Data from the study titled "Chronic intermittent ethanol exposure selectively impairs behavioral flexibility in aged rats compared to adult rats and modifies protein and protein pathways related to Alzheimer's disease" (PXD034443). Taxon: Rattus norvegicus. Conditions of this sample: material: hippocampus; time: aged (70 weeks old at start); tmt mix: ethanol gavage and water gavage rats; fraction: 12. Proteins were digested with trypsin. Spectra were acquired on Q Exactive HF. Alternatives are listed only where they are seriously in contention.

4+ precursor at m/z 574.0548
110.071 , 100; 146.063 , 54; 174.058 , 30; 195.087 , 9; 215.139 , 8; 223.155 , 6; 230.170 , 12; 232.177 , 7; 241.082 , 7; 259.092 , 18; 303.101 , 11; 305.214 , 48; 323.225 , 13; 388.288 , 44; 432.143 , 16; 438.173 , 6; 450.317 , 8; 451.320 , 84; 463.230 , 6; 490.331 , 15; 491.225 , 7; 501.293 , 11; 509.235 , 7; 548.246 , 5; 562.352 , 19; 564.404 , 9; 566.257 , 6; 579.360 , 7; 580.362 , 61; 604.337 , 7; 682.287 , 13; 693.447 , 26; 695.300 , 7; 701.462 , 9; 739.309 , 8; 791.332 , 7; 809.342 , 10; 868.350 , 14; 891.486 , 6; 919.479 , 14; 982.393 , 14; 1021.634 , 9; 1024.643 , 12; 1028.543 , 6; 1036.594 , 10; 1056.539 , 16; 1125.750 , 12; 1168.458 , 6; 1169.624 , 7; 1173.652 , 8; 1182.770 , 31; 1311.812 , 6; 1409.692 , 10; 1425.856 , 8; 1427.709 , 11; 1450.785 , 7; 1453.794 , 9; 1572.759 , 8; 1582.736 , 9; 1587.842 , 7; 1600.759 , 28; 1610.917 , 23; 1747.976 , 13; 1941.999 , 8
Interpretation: (ac)-MEELHGENEGK(tmtpro)LEK(tmtpro)
Posterior probability: 0.99
Precursor error: -0.7 ppm | Backbone bonds with an ion: 12 of 13 | Measured neutral mass: 2292.190 Da
What each peak is: y1+ 451.320, y2+ 580.362, y3+ 693.447, y4+ 1125.750, y5+ 1182.770, y6+ 1311.812, y7+ 1425.856, b1+ 174.058, b2+ 303.101, b3+ 432.143, b5+ 682.287, b6+ 739.309, b7+ 868.350, b8+ 982.393, b10+ 1168.458, b11+ 1600.759, y2-H2O+ 562.352, b11-H2O+ 1582.736, a1+ 146.063, a11+ 1572.759, internal HG 195.087, internal EE-H2O 241.082, internal EE 259.092, internal HGEN 438.173, internal GK(tmtpro) 490.331, internal EELH 509.235, immonium H 110.071, tag ion 305.214